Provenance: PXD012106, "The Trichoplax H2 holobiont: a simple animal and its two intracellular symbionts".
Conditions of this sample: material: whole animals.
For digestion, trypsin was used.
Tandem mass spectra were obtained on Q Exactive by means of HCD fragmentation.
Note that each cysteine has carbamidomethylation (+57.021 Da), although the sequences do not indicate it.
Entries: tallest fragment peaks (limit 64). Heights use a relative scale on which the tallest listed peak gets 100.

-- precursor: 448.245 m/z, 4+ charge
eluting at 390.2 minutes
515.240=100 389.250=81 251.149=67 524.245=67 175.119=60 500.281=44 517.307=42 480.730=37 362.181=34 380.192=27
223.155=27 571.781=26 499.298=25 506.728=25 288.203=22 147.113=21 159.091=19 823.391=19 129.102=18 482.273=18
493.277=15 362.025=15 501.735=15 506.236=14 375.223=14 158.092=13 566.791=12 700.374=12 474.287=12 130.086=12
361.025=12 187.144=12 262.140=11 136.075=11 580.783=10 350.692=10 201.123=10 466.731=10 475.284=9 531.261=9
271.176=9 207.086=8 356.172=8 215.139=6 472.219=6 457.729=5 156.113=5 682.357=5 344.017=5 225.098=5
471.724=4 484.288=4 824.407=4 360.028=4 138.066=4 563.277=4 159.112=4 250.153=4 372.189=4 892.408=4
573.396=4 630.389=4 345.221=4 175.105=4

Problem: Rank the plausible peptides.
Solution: HLEINTDHSIIQTLR
P(correct): 99%

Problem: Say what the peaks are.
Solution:
y1-17	158.092
y1	175.119
internal-TL-28	187.144
internal-SI	201.123
internal-HS-18	207.086
internal-TL	215.139
a2	223.155
internal-HS	225.098
y4-18^2	250.153
b2	251.149
y2-17	271.176
y2	288.203
b3-18	362.181
b3	380.192
y3	389.250
b8-18^2	471.724
b8-17^2	472.219
y8-18^2	475.284
b8^2	480.730
y8^2	484.288
b4	493.277
y4-18	499.298
y4-17	500.281
b9-18^2	515.240
y4	517.307
b9^2	524.245
b10-18^2	571.781
b10^2	580.783
y5	630.389
b7	823.391

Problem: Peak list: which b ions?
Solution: b2, b3, b4, b7, b8, b9 and b10.